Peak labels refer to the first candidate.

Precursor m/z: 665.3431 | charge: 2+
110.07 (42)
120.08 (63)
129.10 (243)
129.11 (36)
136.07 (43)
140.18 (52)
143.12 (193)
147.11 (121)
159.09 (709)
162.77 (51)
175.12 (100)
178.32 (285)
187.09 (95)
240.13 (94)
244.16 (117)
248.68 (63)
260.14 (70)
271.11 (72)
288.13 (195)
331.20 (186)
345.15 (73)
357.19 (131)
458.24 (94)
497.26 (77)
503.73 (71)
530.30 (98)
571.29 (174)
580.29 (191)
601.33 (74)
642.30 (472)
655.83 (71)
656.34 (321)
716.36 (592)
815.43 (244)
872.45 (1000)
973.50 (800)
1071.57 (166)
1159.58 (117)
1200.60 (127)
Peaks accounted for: 147.11 -> y1 +K, 244.16 -> y2 +P, 331.20 -> y3 +S, 530.30 -> y5 +AQ, 601.33 -> y6 +A, 716.36 -> y7 +D, 815.43 -> y8 +V, 872.45 -> y9 +G, 973.50 -> y10 +T, 1159.58 -> y11 +W, 580.29 -> y11++, 357.19 -> b3 +GIW, 458.24 -> b4 +T, 129.10 -> y1-H2O, 571.29 -> y11-H2O++, 497.26 -> b5-H2O, 143.12 -> a2, 656.34 -> p-H2O++, 260.14 -> internal WT-CO, 288.13 -> internal WT, 345.15 -> internal WTG, 159.09 -> Imm-W
Suggested sequence: GIWTGVDAAQSPK (99%)
Elemental formula: C59H92N16O19; Share of listed intensity explained: 75%; Backbone bonds with an ion: 10 of 12; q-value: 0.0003; Order taken from the database: G1-I2, A9-Q10

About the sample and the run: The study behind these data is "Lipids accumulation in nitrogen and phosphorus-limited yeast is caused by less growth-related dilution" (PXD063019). The study covers Yarrowia lipolytica and Rhodotorula toruloides. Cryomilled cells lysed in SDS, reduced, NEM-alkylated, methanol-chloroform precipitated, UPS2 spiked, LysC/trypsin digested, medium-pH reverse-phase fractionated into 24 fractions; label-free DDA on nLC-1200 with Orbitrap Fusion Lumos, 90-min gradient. Conditions of this sample: strain: IFO0880; material: cells; method: label-free data-dependent acquisition, Orbitrap Fusion Lumos. Digestion: trypsin. Precursors were fragmented using HCD.